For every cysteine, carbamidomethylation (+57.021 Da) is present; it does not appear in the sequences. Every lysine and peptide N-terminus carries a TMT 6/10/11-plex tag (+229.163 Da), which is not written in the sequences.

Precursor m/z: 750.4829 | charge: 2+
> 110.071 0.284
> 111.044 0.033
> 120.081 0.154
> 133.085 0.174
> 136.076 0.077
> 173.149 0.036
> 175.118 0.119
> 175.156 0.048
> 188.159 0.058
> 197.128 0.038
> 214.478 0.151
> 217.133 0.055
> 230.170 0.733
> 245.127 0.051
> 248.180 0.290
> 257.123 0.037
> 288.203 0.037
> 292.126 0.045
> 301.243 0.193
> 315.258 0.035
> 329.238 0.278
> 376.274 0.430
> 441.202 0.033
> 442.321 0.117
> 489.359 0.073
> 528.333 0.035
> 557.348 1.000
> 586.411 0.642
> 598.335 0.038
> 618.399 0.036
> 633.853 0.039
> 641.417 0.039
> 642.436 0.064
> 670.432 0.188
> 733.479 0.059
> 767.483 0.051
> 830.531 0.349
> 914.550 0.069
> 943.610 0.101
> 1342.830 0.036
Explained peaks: 376.274 (y(1)+ +K), 489.359 (y(2)+ +L), 586.411 (y(3)+ +P), 733.479 (y(4)+ +F), 830.531 (y(5)+ +P), 943.610 (y(6)+ +I), 329.238 (b(1)+ +V), 442.321 (b(2)+ +I), 557.348 (b(3)+ +D), 670.432 (b(4)+ +I), 767.483 (b(5)+ +P), 914.550 (b(6)+ +F), 301.243 (a(1)+), 642.436 (a(4)+), 217.133 (PF-CO internal), 245.127 (PF internal), 120.081 (imm F), 230.170 (tag ion)
Candidate: VIDIPFPLK
Posterior probability: 99%
Calculated monoisotopic mass: 1498.9529 Da
Explained intensity: 73%
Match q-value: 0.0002
Measured neutral mass: 1498.951 Da

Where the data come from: The digest was prepared with trypsin.